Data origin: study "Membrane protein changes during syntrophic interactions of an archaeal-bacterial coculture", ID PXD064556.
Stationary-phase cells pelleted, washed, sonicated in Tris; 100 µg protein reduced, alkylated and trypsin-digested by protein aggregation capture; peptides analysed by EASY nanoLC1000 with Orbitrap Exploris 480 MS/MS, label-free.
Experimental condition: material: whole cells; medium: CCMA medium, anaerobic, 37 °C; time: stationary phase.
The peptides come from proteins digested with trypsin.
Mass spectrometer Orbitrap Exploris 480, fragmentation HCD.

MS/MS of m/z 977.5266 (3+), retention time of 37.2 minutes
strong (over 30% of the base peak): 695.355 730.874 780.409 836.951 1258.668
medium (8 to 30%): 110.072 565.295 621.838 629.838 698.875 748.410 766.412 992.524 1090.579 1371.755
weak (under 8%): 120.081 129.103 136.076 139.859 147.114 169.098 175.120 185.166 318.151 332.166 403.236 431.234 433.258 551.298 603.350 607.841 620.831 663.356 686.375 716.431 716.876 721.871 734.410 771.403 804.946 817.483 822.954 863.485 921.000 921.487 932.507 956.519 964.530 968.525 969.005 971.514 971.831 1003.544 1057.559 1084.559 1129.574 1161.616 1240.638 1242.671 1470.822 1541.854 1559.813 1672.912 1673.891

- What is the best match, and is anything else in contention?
  LYRPFSVEHLM[+15.9949]AVLPASADTITVLDR (99%)

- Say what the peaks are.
  175.120: y1+ +R, 403.236: y3+ +LD, 603.350: y5+ +TV, 716.431: y6+ +I, 817.483: y7+ +T, 932.507: y8+ +D, 1003.544: y9+ +A, 1090.579: y10+ +S, 1161.616: y11+ +A, 1258.668: y12+ +P, 629.838: y12++, 1371.755: y13+ +L, 686.375: y13++, 1470.822: y14+ +V, 1541.854: y15+ +A, 433.258: b3+ +LYR, 863.485: b7+, 992.524: b8+ +E, 1129.574: b9+ +H, 565.295: b9++, 1242.671: b10+ +L, 621.838: b10++, 695.355: b11++ +M[+15.9949], 730.874: b12++ +A, 1559.813: b13+ +V, 780.409: b13++, 1672.912: b14+ +L, 836.951: b14++, 921.000: b16++ +PA, 620.831: y12-H2O++, 721.871: b12-H2O++, 771.403: b13-H2O++, 964.530: a8+, 971.514: parent-H2O+++, 169.098: internal-PA, 318.151: internal-M[+15.9949]AV, 332.166: internal-LM[+15.9949]A, 431.234: internal-PFSV, 110.072: Imm-H, 120.081: Imm-F, 136.076: Imm-Y